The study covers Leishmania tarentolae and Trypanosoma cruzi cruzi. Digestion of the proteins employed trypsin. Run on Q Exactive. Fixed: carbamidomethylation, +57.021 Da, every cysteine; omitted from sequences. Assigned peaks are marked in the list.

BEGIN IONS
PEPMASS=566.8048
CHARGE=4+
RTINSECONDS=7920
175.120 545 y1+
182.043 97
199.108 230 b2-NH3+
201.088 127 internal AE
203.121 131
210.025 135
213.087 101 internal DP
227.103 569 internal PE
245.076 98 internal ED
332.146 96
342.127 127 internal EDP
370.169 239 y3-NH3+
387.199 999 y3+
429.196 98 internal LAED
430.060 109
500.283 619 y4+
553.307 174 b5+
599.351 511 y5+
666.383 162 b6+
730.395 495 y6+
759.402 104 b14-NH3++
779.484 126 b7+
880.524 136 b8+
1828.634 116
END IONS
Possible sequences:
- KSSHLLLTLAEDPEMVLPDR, 90%
Calculated mass: 2263.1882 Da
Precursor mass error: +0.8 ppm
Matched intensity: 89%
Bonds covered: 9 of 19
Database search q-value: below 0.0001
Species: Leishmania tarentolae
Neutral mass: 2263.190 Da